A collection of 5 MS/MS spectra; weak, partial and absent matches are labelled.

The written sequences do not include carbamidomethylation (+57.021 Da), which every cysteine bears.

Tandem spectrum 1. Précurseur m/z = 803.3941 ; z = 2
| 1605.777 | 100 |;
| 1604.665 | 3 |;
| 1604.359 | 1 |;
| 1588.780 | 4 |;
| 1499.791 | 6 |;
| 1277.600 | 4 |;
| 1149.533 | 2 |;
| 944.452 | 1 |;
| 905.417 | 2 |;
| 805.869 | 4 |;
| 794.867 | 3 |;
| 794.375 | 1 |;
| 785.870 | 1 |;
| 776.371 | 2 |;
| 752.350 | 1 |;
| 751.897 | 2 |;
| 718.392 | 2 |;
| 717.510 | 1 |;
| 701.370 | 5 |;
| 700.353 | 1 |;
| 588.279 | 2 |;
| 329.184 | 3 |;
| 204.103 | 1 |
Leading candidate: K(lac)QQMLENQMEVR (prob. 75%)
Matched peaks:
| 1605.777 | 100 | (prec);
| 1604.665 | 3 | (unassigned);
| 1604.359 | 1 | (unassigned);
| 1588.780 | 4 | (unassigned);
| 1499.791 | 6 | (unassigned);
| 1277.600 | 4 | (y10);
| 1149.533 | 2 | (y9);
| 944.452 | 1 | (b7);
| 905.417 | 2 | (y7);
| 805.869 | 4 | (unassigned);
| 794.867 | 3 | (prec-NH3(2+));
| 794.375 | 1 | (prec-H2O(2+));
| 785.870 | 1 | (unassigned);
| 776.371 | 2 | (y6);
| 752.350 | 1 | (unassigned);
| 751.897 | 2 | (unassigned);
| 718.392 | 2 | (unassigned);
| 717.510 | 1 | (unassigned);
| 701.370 | 5 | (b5);
| 700.353 | 1 | (unassigned);
| 588.279 | 2 | (b4);
| 329.184 | 3 | (b2);
| 204.103 | 1 | (unassigned)

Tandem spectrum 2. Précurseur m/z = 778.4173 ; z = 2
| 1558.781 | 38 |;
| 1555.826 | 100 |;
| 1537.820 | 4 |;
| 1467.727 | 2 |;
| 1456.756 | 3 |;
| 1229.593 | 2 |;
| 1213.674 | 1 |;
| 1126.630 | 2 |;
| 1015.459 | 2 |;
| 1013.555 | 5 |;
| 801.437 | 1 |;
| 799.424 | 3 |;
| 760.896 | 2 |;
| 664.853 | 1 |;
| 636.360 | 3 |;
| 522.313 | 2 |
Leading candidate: VNESIK(hib)YNHPLR (prob. 40%)
Matched peaks:
| 1558.781 | 38 | (unassigned);
| 1555.826 | 100 | (prec);
| 1537.820 | 4 | (unassigned);
| 1467.727 | 2 | (unassigned);
| 1456.756 | 3 | (y11);
| 1229.593 | 2 | (unassigned);
| 1213.674 | 1 | (y9);
| 1126.630 | 2 | (y8);
| 1015.459 | 2 | (unassigned);
| 1013.555 | 5 | (y7);
| 801.437 | 1 | (unassigned);
| 799.424 | 3 | (y6);
| 760.896 | 2 | (unassigned);
| 664.853 | 1 | (unassigned);
| 636.360 | 3 | (y5);
| 522.313 | 2 | (y4)

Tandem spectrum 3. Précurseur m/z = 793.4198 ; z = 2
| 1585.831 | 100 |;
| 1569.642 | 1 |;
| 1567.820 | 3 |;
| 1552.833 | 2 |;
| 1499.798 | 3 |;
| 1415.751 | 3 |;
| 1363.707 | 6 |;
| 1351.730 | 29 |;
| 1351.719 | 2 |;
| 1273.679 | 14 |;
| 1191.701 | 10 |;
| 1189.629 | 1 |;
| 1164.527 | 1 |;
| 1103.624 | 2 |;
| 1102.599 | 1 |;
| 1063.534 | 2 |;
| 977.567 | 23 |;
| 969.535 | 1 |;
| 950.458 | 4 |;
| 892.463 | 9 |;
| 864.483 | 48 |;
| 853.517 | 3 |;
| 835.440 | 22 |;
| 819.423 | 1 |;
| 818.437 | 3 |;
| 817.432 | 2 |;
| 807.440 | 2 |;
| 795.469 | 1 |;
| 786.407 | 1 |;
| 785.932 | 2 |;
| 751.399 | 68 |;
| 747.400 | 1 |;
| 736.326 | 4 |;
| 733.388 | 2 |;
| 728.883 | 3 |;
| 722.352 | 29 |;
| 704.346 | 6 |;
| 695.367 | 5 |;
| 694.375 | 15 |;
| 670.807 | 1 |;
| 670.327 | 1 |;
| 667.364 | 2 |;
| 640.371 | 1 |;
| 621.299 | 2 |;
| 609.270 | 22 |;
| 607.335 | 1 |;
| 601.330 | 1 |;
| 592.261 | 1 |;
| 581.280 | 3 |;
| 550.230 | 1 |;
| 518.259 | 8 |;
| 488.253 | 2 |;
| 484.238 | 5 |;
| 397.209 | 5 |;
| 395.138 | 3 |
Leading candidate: SFCK(hib)ILGPLSYSK (prob. 90%)
Chemical formula: C73H116N16O21S
Monoisotopic mass: 1584.8222 Da
Cleavages seen: 8 of 12
Matched peaks:
| 1585.831 | 100 | (prec);
| 1569.642 | 1 | (unassigned);
| 1567.820 | 3 | (unassigned);
| 1552.833 | 2 | (unassigned);
| 1499.798 | 3 | (unassigned);
| 1415.751 | 3 | (unassigned);
| 1363.707 | 6 | (unassigned);
| 1351.730 | 29 | (y11);
| 1351.719 | 2 | (unassigned);
| 1273.679 | 14 | (unassigned);
| 1191.701 | 10 | (y10);
| 1189.629 | 1 | (b10);
| 1164.527 | 1 | (unassigned);
| 1103.624 | 2 | (unassigned);
| 1102.599 | 1 | (b9);
| 1063.534 | 2 | (unassigned);
| 977.567 | 23 | (y9);
| 969.535 | 1 | (unassigned);
| 950.458 | 4 | (unassigned);
| 892.463 | 9 | (b7);
| 864.483 | 48 | (y8);
| 853.517 | 3 | (unassigned);
| 835.440 | 22 | (b6);
| 819.423 | 1 | (unassigned);
| 818.437 | 3 | (unassigned);
| 817.432 | 2 | (b6-H2O);
| 807.440 | 2 | (a6);
| 795.469 | 1 | (unassigned);
| 786.407 | 1 | (unassigned);
| 785.932 | 2 | (unassigned);
| 751.399 | 68 | (y7);
| 747.400 | 1 | (unassigned);
| 736.326 | 4 | (unassigned);
| 733.388 | 2 | (y7-H2O);
| 728.883 | 3 | (unassigned);
| 722.352 | 29 | (b5);
| 704.346 | 6 | (b5-H2O);
| 695.367 | 5 | (unassigned);
| 694.375 | 15 | (y6);
| 670.807 | 1 | (unassigned);
| 670.327 | 1 | (unassigned);
| 667.364 | 2 | (y11-H2O(2+));
| 640.371 | 1 | (unassigned);
| 621.299 | 2 | (unassigned);
| 609.270 | 22 | (b4);
| 607.335 | 1 | (unassigned);
| 601.330 | 1 | (unassigned);
| 592.261 | 1 | (unassigned);
| 581.280 | 3 | (unassigned);
| 550.230 | 1 | (unassigned);
| 518.259 | 8 | (unassigned);
| 488.253 | 2 | (internal CK(hib)I);
| 484.238 | 5 | (y4);
| 397.209 | 5 | (y3);
| 395.138 | 3 | (b3)

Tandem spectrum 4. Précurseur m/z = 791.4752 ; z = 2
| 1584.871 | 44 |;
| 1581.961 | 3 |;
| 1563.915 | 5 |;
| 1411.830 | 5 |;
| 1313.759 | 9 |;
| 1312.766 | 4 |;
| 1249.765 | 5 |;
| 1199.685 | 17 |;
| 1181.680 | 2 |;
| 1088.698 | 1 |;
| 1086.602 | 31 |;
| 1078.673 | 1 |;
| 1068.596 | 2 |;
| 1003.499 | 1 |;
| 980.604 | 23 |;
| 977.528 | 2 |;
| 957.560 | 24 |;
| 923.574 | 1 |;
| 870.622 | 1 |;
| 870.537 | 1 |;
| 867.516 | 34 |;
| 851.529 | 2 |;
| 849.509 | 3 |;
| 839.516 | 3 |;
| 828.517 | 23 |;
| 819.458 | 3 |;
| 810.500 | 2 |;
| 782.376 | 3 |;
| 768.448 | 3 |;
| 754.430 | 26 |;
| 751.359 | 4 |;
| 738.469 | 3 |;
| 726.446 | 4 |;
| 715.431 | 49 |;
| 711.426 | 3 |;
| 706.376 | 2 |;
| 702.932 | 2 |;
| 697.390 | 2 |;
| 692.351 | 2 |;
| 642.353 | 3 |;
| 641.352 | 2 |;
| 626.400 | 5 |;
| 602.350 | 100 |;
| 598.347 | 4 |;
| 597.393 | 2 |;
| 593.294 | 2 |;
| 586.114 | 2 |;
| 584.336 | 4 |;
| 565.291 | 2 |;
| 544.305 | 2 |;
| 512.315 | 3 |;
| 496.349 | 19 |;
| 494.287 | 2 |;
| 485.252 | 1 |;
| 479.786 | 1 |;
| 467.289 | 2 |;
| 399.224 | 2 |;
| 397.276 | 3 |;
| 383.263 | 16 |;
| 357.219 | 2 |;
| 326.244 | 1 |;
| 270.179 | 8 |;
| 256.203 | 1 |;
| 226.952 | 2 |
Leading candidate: GIVLLEELLPK(hib)GSK (prob. 85%)
Chemical formula: C73H128N16O22
Monoisotopic mass: 1580.9389 Da
Cleavages seen: 8 of 13
Matched peaks:
| 1584.871 | 44 | (unassigned);
| 1581.961 | 3 | (unassigned);
| 1563.915 | 5 | (unassigned);
| 1411.830 | 5 | (y12);
| 1313.759 | 9 | (unassigned);
| 1312.766 | 4 | (y11);
| 1249.765 | 5 | (unassigned);
| 1199.685 | 17 | (y10);
| 1181.680 | 2 | (y10-H2O);
| 1088.698 | 1 | (unassigned);
| 1086.602 | 31 | (y9);
| 1078.673 | 1 | (unassigned);
| 1068.596 | 2 | (y9-H2O);
| 1003.499 | 1 | (unassigned);
| 980.604 | 23 | (b9);
| 977.528 | 2 | (unassigned);
| 957.560 | 24 | (y8);
| 923.574 | 1 | (unassigned);
| 870.622 | 1 | (unassigned);
| 870.537 | 1 | (unassigned);
| 867.516 | 34 | (b8);
| 851.529 | 2 | (unassigned);
| 849.509 | 3 | (b8-H2O);
| 839.516 | 3 | (a8);
| 828.517 | 23 | (y7);
| 819.458 | 3 | (unassigned);
| 810.500 | 2 | (y7-H2O);
| 782.376 | 3 | (unassigned);
| 768.448 | 3 | (unassigned);
| 754.430 | 26 | (b7);
| 751.359 | 4 | (unassigned);
| 738.469 | 3 | (unassigned);
| 726.446 | 4 | (unassigned);
| 715.431 | 49 | (y6);
| 711.426 | 3 | (unassigned);
| 706.376 | 2 | (unassigned);
| 702.932 | 2 | (unassigned);
| 697.390 | 2 | (unassigned);
| 692.351 | 2 | (unassigned);
| 642.353 | 3 | (unassigned);
| 641.352 | 2 | (unassigned);
| 626.400 | 5 | (unassigned);
| 602.350 | 100 | (y5);
| 598.347 | 4 | (unassigned);
| 597.393 | 2 | (unassigned);
| 593.294 | 2 | (unassigned);
| 586.114 | 2 | (unassigned);
| 584.336 | 4 | (y5-H2O);
| 565.291 | 2 | (unassigned);
| 544.305 | 2 | (unassigned);
| 512.315 | 3 | (unassigned);
| 496.349 | 19 | (b5);
| 494.287 | 2 | (unassigned);
| 485.252 | 1 | (unassigned);
| 479.786 | 1 | (unassigned);
| 467.289 | 2 | (unassigned);
| 399.224 | 2 | (unassigned);
| 397.276 | 3 | (unassigned);
| 383.263 | 16 | (b4);
| 357.219 | 2 | (unassigned);
| 326.244 | 1 | (internal IVL);
| 270.179 | 8 | (b3);
| 256.203 | 1 | (unassigned);
| 226.952 | 2 | (unassigned)

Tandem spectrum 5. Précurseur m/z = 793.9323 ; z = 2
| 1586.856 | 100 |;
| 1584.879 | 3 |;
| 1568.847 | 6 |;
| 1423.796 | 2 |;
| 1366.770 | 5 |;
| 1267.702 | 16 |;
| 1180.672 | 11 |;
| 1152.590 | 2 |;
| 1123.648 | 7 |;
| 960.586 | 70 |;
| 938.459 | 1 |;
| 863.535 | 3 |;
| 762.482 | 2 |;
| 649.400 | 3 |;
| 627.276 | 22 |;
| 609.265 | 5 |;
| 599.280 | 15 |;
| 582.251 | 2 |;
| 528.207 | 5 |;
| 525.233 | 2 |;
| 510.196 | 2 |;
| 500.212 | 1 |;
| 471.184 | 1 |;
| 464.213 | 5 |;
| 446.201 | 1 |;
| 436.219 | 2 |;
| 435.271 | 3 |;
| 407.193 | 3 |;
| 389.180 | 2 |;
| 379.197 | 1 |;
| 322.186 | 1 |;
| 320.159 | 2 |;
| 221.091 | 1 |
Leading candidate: YGVSGYPTLK(hib)IFR (prob. 90%)
Chemical formula: C76H115N17O20
Monoisotopic mass: 1585.8504 Da
Cleavages seen: 11 of 12
Matched peaks:
| 1586.856 | 100 | (prec);
| 1584.879 | 3 | (unassigned);
| 1568.847 | 6 | (unassigned);
| 1423.796 | 2 | (y12);
| 1366.770 | 5 | (y11);
| 1267.702 | 16 | (y10);
| 1180.672 | 11 | (y9);
| 1152.590 | 2 | (b10);
| 1123.648 | 7 | (y8);
| 960.586 | 70 | (y7);
| 938.459 | 1 | (b9);
| 863.535 | 3 | (y6);
| 762.482 | 2 | (y5);
| 649.400 | 3 | (y4);
| 627.276 | 22 | (b6);
| 609.265 | 5 | (b6-H2O);
| 599.280 | 15 | (a6);
| 582.251 | 2 | (unassigned);
| 528.207 | 5 | (unassigned);
| 525.233 | 2 | (unassigned);
| 510.196 | 2 | (unassigned);
| 500.212 | 1 | (unassigned);
| 471.184 | 1 | (unassigned);
| 464.213 | 5 | (b5);
| 446.201 | 1 | (b5-H2O);
| 436.219 | 2 | (a5);
| 435.271 | 3 | (y3);
| 407.193 | 3 | (b4);
| 389.180 | 2 | (b4-H2O);
| 379.197 | 1 | (a4);
| 322.186 | 1 | (y2);
| 320.159 | 2 | (b3);
| 221.091 | 1 | (b2)

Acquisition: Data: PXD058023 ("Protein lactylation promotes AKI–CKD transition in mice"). Organism(s): Mus musculus. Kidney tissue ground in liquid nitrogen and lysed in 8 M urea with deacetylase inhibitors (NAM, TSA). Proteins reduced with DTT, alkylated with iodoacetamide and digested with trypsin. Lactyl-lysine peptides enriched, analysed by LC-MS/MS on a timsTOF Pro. Proteins were cut into peptides with trypsin. Run on timsTOF Pro. Multiply charged fragments may be listed at their singly charged m/z, since the data were charge-deconvoluted.